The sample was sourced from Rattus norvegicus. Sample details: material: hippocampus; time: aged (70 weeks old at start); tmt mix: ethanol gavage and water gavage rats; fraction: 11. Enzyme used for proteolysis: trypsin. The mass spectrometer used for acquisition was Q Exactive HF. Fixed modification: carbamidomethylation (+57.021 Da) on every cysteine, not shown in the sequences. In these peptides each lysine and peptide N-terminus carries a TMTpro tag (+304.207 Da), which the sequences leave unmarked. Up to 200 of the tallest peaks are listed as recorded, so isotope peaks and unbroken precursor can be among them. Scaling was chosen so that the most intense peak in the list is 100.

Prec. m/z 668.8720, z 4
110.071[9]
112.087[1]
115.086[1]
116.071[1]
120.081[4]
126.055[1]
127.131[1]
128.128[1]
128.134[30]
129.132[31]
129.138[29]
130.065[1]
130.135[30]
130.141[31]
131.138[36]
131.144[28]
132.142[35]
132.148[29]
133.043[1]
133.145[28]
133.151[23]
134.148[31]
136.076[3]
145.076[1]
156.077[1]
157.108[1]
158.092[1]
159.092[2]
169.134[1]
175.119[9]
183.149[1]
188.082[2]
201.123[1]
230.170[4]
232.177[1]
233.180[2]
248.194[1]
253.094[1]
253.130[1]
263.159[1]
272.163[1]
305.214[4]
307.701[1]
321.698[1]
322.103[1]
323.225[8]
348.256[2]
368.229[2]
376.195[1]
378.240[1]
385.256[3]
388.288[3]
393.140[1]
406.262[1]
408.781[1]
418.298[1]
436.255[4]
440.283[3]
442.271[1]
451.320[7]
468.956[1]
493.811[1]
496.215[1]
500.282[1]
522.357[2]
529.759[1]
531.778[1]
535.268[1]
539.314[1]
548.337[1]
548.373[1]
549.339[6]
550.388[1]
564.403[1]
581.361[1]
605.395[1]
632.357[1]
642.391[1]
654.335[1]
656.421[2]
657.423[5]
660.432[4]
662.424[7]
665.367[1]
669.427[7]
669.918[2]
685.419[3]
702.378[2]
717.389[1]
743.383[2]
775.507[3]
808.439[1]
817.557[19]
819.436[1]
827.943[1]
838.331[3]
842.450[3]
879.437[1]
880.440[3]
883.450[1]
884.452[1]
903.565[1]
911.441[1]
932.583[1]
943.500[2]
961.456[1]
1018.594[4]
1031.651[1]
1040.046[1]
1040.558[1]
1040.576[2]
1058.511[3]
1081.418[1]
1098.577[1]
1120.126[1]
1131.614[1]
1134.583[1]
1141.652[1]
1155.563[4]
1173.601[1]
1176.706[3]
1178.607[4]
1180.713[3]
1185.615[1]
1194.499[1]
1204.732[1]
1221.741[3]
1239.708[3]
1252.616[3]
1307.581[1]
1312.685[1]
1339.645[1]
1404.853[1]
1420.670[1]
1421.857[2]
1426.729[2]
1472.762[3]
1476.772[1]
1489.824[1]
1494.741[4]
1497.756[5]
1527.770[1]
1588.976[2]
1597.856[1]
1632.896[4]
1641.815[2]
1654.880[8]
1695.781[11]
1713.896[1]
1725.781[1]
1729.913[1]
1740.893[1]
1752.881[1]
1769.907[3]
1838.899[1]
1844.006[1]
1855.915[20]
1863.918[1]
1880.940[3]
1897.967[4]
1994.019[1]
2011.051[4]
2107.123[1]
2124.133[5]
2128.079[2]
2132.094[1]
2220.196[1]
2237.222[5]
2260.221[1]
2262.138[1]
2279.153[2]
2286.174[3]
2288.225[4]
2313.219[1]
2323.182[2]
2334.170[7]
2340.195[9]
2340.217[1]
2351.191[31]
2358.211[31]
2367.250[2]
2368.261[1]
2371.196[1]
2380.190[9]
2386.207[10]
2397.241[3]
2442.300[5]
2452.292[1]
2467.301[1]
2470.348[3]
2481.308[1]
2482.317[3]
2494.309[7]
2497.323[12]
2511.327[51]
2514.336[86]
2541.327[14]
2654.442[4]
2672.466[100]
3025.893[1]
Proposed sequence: MILIQDGSQNTNVDKPLR + a sodium ion in place of a proton (+21.982 Da) (site open), 90%
Protein match: Far upstream element-binding protein 2 (Khsrp, Q99PF5); Measured neutral mass: 2671.459 Da
Assignments: parent at 2672.47, reporter ion at 131.14, reporter ion at 132.14, reporter ion at 134.15, reporter ion at 129.13, reporter ion at 130.14, reporter ion at 130.14, reporter ion at 128.13, reporter ion at 129.14, reporter ion at 132.15, reporter ion at 133.15, reporter ion at 131.14, reporter ion at 133.15, b14 at 1855.92, y4 at 817.56, y1 at 175.12, b3 at 662.42, b2 at 549.34, y16 at 2124.13, y17 at 2237.22, y12 at 1632.90, tag ion at 305.21, y14 at 1897.97, b15 at 2288.23, y15 at 2011.05, b1 at 436.26, y3 at 385.26, y13 at 1769.91, y14-NH3 at 1880.94, b4 at 775.51, b6 at 1040.58, b12 at 1641.82, b10 at 1426.73, y3-NH3 at 368.23, b16-H2O at 2367.25, a15 at 2260.22, b16-H2O isotope at 2368.26, y13-NH3 at 1752.88, y16-NH3 at 2107.12, b14-NH3 at 1838.90, y12-NH3(2+) at 808.44, y5 at 932.58, y17-NH3 at 2220.20, y15-NH3 at 1994.02, y6 at 1031.65, b13 at 1740.89, reporter ion at 128.13, reporter ion at 127.13, b11 at 1527.77, R-NH3 immonium at 112.09, y1-NH3 at 158.09, b5 at 903.57, y1-H2O at 157.11, b9 at 1312.69, b17-NH3 at 2481.31